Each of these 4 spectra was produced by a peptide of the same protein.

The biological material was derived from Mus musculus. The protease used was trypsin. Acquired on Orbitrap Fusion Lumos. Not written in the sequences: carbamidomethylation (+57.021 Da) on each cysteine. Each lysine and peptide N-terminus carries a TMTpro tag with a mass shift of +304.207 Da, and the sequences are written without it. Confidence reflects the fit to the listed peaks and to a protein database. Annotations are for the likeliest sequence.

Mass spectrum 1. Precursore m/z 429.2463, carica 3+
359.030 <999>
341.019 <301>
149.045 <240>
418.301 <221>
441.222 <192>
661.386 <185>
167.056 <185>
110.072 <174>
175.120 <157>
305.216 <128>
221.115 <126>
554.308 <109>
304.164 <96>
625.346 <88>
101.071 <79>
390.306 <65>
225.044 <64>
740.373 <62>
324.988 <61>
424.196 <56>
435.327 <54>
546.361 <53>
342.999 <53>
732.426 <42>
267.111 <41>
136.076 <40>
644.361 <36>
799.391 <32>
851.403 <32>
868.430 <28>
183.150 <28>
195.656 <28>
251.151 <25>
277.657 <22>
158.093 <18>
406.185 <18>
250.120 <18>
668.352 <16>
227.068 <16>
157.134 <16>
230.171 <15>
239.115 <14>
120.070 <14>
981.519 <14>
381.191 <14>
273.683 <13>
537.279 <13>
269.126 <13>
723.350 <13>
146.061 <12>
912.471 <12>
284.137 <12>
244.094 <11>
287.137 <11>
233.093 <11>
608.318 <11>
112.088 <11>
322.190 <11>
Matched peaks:
175.12	y1
304.16	y2
441.22	y3
221.12	y3++
554.31	y4
277.66	y4++
625.35	y5
740.37	y6
868.43	y7
418.30	b1
546.36	b2
661.39	b3
732.43	b4
158.09	y1-NH3
287.14	y2-NH3
424.20	y3-NH3
537.28	y4-NH3
608.32	y5-NH3
723.35	y6-NH3
851.40	y7-NH3
644.36	b3-NH3
390.31	a1
239.12	internal HE-CO
244.09	internal QD
251.15	internal LH
267.11	internal HE
322.19	internal ALH
101.07	imm(Q)
110.07	imm(H)
112.09	imm(R-NH3)
305.22	whole tag
Sequence: LQDALHER 99%

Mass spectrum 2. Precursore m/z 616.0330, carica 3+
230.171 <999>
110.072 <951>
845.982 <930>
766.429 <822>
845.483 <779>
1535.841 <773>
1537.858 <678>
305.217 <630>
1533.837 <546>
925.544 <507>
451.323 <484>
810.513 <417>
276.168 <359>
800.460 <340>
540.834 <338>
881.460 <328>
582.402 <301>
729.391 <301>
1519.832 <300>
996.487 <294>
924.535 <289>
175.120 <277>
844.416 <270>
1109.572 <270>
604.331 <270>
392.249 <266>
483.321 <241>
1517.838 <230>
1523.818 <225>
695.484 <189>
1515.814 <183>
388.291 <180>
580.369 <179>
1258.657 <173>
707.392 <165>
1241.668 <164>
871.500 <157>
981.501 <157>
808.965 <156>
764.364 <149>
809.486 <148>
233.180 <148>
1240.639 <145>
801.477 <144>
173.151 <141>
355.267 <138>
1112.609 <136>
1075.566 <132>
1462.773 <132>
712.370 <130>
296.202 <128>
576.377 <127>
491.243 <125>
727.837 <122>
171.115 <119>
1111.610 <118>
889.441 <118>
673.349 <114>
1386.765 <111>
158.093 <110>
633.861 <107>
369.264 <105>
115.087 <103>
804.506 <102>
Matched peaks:
451.32	y1
580.37	y2
766.43	y4
881.46	y5
996.49	y6
1109.57	y7
369.26	b1++
483.32	b3++
540.83	b4++
633.86	b6++
305.22	whole tag
Sequence: KLDDGEEK 99%
Another precursor seems to contribute: SPDCTHDNPLETR (3+, m/z 615.97): y1 175.12, y2 276.17, b3 604.33, y6 729.39, b4 764.36, y7 844.42

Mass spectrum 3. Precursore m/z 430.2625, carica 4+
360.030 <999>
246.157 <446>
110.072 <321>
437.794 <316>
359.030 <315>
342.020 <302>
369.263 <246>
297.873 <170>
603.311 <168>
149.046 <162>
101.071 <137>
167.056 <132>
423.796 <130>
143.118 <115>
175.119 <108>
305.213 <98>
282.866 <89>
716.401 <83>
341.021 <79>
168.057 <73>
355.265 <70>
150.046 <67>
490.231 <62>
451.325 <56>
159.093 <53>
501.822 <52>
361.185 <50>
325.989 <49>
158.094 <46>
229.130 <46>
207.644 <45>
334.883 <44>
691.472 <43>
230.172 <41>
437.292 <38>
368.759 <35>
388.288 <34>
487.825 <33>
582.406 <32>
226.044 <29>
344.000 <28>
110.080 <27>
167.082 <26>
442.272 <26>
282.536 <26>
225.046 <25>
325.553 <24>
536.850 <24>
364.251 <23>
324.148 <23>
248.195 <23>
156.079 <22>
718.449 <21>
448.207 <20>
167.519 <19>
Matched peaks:
175.12	y1
246.16	y2
361.19	y3
490.23	y4
603.31	y5
716.40	y6
369.26	b1++
437.79	b2++
501.82	b3++
334.88	b3+++
158.09	y1-NH3
229.13	y2-NH3
101.07	imm(Q)
110.07	imm(H)
305.21	whole tag
Sequence: KHQLLEDAR 99%

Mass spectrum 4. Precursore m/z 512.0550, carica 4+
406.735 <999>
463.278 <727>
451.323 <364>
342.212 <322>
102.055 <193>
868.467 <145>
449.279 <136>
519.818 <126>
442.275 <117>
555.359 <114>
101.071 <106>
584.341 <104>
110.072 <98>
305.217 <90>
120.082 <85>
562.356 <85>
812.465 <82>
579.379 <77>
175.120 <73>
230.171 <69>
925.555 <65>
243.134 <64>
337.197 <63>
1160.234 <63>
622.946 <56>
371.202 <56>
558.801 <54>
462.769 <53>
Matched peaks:
451.32	y1
579.38	y2
442.28	b1
555.36	b2
342.21	b3++
812.47	b4
406.74	b4++
925.56	b5
463.28	b5++
519.82	b6++
584.34	b7++
562.36	y2-NH3
243.13	internal EL
101.07	imm(Q)
102.06	imm(E)
110.07	imm(H)
305.22	whole tag
Sequence: HLQELLEVAEQK 99%

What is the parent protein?
Liprin-alpha 4 (Ppfia4, B8QI36).

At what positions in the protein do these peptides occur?
LQDALHER (58-65), HLQELLEVAEQK (342-353), KHQLLEDAR (812-820), KLDDGEEK (1106-1113).

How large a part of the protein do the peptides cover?
Together they cover 37 out of 1187 residues (3%).